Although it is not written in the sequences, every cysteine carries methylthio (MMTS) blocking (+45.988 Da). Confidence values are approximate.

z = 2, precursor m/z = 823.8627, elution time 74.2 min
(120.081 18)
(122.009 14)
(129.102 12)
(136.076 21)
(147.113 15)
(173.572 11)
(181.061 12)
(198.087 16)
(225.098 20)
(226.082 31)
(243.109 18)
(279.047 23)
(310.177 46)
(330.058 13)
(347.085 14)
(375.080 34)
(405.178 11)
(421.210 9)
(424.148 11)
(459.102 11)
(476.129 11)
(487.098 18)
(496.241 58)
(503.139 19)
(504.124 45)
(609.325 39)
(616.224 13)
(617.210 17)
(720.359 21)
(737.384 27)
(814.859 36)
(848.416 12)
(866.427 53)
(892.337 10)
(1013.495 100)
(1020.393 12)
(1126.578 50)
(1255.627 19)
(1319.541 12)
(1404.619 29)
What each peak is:
y_1	147.113
y_2	310.177
y_4	496.241
y_5	609.325
y_6	737.384
y_7	866.427
y_8	1013.495
y_9	1126.578
y_10	1255.627
y_11	1404.619
b_2	243.109
y_1-18	129.102
y_3-18	421.210
y_6-17	720.359
y_7-18	848.416
b_2-18	225.098
b_2-17	226.082
b_3-17	375.080
b_4-18	503.139
b_4-17	504.124
b_5-18	616.224
b_5-17	617.210
b_7-18	892.337
b_8-18	1020.393
b_11-18	1319.541
parent-18^2+	814.859
int CE	279.047
int FEQ	405.178
Imm-F	120.081
Imm-Y	136.076
Sequences that fit:
1. QNCELFEQLGEYK | firm
Mods: only the fixed ones | Mass error: -0.5 ppm | Bond coverage: 10 of 12 | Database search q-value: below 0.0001 | Neutral mass: 1645.711 Da

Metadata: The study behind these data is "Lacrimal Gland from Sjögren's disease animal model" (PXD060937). The sample was obtained from Mus musculus. Recorded for this sample: material: lacrimal gland; strain: BALB/c; health: healthy control; time: 38 weeks of age; extract: urea lysate, S-Trap tryptic digest. Digestion enzyme: trypsin. Recorded with HCD fragmentation (instrument: Orbitrap Fusion ETD).